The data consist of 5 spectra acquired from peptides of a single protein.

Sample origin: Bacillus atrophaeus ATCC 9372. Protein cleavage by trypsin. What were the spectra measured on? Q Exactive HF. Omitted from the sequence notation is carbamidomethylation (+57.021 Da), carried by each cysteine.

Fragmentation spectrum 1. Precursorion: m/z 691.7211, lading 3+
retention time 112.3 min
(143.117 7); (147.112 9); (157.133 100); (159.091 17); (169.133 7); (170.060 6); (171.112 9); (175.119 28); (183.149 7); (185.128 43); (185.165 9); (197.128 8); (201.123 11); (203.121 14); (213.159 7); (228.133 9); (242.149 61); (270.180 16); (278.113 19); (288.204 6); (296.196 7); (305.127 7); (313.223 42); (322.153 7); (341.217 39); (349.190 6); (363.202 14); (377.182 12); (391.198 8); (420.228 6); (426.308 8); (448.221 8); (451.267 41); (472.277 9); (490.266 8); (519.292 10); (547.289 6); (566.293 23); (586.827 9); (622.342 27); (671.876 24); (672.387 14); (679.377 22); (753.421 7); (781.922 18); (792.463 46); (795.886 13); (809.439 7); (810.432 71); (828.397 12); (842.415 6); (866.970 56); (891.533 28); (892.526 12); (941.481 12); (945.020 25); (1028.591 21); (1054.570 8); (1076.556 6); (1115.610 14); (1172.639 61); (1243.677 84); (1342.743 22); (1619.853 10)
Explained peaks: y(1) +R at 175.119, y(2) +L at 288.204, y(3) +Y at 451.267, y(4) +D at 566.293, y(5) +I at 679.377, y(6) +L at 792.463, y(7) +V at 891.533, y(8) +H at 1028.591, y(9) +S at 1115.610, y(10) +G at 1172.639, y(10)(2+) at 586.827, y(11) +A at 1243.677, y(11)(2+) at 622.342, y(12) +V at 1342.743, y(12)(2+) at 671.876, y(13)(2+) +Y at 753.421, y(14)(2+) +G at 781.922, y(15) +G at 1619.853, y(15)(2+) at 810.432, y(16)(2+) +L at 866.970, y(18)(2+) +GV at 945.020, b(2) +AI at 185.128, b(3) +G at 242.149, b(4) +V at 341.217, a(2) at 157.133, a(4) at 313.223, int IG-28 at 143.117, int IG at 171.112, int VL-28 at 185.165, int VL at 213.159, int LGG at 228.133, int IGV at 270.180, int GGY at 278.113, int GGYV at 377.182, int LGGY at 391.198
Peptide: AIGVLGGYVAGSHVLIDYLR
How sure: 99%

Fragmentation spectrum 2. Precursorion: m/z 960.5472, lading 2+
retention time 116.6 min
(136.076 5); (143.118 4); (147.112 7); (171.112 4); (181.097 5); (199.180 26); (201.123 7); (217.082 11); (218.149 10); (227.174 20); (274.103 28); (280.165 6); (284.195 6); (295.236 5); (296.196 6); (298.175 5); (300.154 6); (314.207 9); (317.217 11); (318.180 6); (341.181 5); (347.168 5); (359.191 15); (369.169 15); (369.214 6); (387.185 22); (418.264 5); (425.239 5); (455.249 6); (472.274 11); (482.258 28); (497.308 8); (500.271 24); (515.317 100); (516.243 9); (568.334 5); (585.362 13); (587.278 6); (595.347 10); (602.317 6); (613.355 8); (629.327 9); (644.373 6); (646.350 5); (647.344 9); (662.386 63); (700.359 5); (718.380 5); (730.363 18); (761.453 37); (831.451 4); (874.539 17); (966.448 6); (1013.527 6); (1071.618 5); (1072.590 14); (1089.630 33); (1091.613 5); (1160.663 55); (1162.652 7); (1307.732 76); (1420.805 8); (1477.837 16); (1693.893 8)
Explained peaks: y(1) +K at 147.112, y(2) +A at 218.149, y(3) +V at 317.217, y(4) +T at 418.264, y(5) +P at 515.317, y(6) +F at 662.386, y(7) +V at 761.453, y(8) +I at 874.539, y(10) +QS at 1089.630, y(11) +A at 1160.663, y(12) +F at 1307.732, y(13) +I at 1420.805, y(14) +G at 1477.837, y(16) +SE at 1693.893, b(2) +LL at 227.174, b(3) +S at 314.207, b(5) +EG at 500.271, b(6) +I at 613.355, b(8) +FA at 831.451, y(2)-17 at 201.123, y(5)-18 at 497.308, y(6)-18 at 644.373, y(10)-18 at 1071.618, y(10)-17 at 1072.590, b(3)-18 at 296.196, b(4)-18 at 425.239, b(5)-18 at 482.258, b(6)-18 at 595.347, a(2) at 199.180, a(5) at 472.274, a(6) at 585.362, int GI-28 at 143.118, int GI at 171.112, int SE at 217.082, int SEG at 274.103, int PTV-18 at 280.165, int PTV at 298.175, int EGI at 300.154, int GIF at 318.180, int FAQ at 347.168, int PTVA at 369.214, int LSEG at 387.185
Peptide: LLSEGIFAQSIVFPTVAK
How sure: 99%

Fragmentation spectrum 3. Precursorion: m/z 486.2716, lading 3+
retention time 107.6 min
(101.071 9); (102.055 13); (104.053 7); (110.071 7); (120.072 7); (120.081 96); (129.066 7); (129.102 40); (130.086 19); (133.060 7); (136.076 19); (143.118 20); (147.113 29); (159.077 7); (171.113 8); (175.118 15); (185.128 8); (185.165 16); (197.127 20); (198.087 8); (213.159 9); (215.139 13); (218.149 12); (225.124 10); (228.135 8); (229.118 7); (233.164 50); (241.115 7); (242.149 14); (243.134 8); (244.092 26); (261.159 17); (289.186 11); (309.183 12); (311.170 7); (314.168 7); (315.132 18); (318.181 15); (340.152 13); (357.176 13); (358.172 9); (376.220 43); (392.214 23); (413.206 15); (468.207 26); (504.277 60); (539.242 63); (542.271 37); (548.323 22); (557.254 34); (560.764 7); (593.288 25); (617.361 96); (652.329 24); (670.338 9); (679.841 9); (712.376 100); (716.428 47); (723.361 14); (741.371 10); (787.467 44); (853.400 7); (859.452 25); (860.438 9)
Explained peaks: y(1) +K at 147.113, y(2) +A at 218.149, y(3) +A at 289.186, y(4) +S at 376.220, y(5) +Q at 504.277, y(6) +I at 617.361, y(6)(2+) at 309.183, y(7) +V at 716.428, y(8) +A at 787.467, b(2) +EL at 243.134, b(5) +DQA at 557.254, b(6) +L at 670.338, b(7) +A at 741.371, y(1)-18 at 129.102, y(1)-17 at 130.086, b(2)-18 at 225.124, b(3)-18 at 340.152, b(4)-18 at 468.207, b(5)-18 at 539.242, b(6)-18 at 652.329, b(7)-18 at 723.361, a(1) at 102.055, a(2) at 215.139, int AV-28 at 143.118, int SA at 159.077, int AV at 171.113, int AL at 185.128, int VI-28 at 185.165, int VI at 213.159, int LD at 229.118, int IQ at 242.149, int DQ at 244.092, int LDQ at 357.176, int QSAA at 358.172, Q immonium at 101.071
Peptide: ELDQALAVIQSAAK
How sure: 99%

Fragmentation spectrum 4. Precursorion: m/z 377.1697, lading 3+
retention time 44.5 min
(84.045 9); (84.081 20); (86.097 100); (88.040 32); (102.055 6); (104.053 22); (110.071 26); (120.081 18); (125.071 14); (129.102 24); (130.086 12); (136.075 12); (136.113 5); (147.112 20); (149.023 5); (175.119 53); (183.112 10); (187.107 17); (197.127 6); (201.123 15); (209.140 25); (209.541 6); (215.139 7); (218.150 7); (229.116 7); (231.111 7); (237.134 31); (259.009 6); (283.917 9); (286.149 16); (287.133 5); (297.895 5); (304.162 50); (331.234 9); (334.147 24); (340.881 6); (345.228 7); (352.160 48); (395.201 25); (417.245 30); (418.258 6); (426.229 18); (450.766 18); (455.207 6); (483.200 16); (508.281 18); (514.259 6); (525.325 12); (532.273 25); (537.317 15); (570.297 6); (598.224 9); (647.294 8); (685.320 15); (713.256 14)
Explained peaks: y(1) +R at 175.119, y(2) +E at 304.162, y(3) +L at 417.245, y(4) +D at 532.273, y(5) +D at 647.294, b(2) +HV at 237.134, b(3) +D at 352.160, b(4) +M at 483.200, b(5) +D at 598.224, b(6) +D at 713.256, y(2)-18 at 286.149, y(2)-17 at 287.133, y(4)-18 at 514.259, b(3)-18 at 334.147, a(2) at 209.140, a(4) at 455.207, int DL-28 at 201.123, int DL at 229.116, E-18 immonium at 84.045, L/I immonium at 86.097, D immonium at 88.040, E immonium at 102.055, M immonium at 104.053, H immonium at 110.071
Peptide: HVDMDDLER
How sure: 99%

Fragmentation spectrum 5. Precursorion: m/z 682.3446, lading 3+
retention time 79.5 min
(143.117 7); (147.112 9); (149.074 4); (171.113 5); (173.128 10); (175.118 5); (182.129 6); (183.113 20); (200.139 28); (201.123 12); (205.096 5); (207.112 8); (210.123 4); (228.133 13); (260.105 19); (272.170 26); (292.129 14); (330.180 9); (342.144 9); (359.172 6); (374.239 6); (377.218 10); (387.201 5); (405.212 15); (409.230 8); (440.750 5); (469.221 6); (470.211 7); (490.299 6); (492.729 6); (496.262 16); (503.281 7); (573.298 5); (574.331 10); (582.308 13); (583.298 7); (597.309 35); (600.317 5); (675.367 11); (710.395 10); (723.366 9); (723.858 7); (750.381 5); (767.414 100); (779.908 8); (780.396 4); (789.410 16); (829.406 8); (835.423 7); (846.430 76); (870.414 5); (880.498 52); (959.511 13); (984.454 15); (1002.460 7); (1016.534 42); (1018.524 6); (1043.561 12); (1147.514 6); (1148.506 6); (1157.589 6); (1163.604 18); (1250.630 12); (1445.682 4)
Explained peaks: y(1) +R at 175.118, y(2) +P at 272.170, y(3) +H at 409.230, y(4) +S at 496.262, y(5) +T at 597.309, y(6) +L at 710.395, y(7) +G at 767.414, y(8) +L at 880.498, y(8)(2+) at 440.750, y(9) +Y at 1043.561, y(13)(2+) at 723.366, y(14)(2+) +L at 779.908, b(2) +QV at 228.133, b(3) +M at 359.172, b(5) +QL at 600.317, b(9) at 1002.460, y(7)-17 at 750.381, y(15)-17(2+) at 835.423, b(2)-18 at 210.123, b(3)-17 at 342.144, b(4)-18 at 469.221, b(4)-17 at 470.211, b(5)-18 at 582.308, b(8)-18 at 870.414, b(9)-18 at 984.454, b(10)-18 at 1147.514, b(10)-17 at 1148.506, a(2) at 200.139, int LG-28 at 143.117, int LG at 171.113, int LS-28 at 173.128, int LS-18 at 183.113, int LS at 201.123, int MQ at 260.105
Peptide: QVMQLSSNNYLGLTSHPR
How sure: 99%

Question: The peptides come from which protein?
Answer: 8-amino-7-ketopelargonate synthase (BATR1942_06300, A0ABM5LWI7).

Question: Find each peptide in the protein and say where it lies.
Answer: QVMQLSSNNYLGLTSHPR (40-57), HVDMDDLER (152-160), AIGVLGGYVAGSHVLIDYLR (240-259), LLSEGIFAQSIVFPTVAK (339-356), ELDQALAVIQSAAK (373-386).

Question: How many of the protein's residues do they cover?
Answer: 20% of the sequence (79 out of 391 residues).